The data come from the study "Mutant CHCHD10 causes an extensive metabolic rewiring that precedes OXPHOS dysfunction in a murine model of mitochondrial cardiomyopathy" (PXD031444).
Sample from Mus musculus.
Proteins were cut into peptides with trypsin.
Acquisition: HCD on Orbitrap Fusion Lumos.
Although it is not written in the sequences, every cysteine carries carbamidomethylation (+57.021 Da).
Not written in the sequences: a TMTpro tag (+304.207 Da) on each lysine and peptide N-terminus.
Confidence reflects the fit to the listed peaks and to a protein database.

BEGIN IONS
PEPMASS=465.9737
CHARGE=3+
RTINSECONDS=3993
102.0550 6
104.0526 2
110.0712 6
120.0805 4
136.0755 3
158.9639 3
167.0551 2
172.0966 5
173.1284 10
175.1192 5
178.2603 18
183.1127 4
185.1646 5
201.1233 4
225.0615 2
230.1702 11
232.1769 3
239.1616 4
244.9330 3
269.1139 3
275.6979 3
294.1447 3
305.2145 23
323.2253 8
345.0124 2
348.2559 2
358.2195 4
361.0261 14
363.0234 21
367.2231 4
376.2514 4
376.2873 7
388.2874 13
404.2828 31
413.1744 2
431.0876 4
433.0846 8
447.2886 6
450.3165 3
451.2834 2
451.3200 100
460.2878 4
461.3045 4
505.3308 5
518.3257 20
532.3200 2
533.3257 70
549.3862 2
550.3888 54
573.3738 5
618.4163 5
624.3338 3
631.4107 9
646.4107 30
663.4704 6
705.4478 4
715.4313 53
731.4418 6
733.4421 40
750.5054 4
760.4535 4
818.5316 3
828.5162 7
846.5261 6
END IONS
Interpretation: VEISLVK
Assignment confidence: 99%
Calculated mass: 1394.8994 Da; Bonds covered: 6 of 6; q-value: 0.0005; Organism: Mus musculus; Neutral mass: 1394.899 Da; Residues whose order the peaks leave open: none
Matched peaks:
- y1, 451.3200
- y2, 550.3888
- y2++, 275.6979
- y3, 663.4704
- y4, 750.5054
- b1, 404.2828
- b2, 533.3257
- b3, 646.4107
- b4, 733.4421
- b5, 846.5261
- b4-H2O, 715.4313
- b5-H2O, 828.5162
- a1, 376.2873
- a2, 505.3308
- a3, 618.4163
- a4, 705.4478
- a5, 818.5316
- IS-CO internal, 173.1284
- IS-H2O internal, 183.1127
- IS internal, 201.1233
- imm E, 102.0550
- whole tag, 305.2145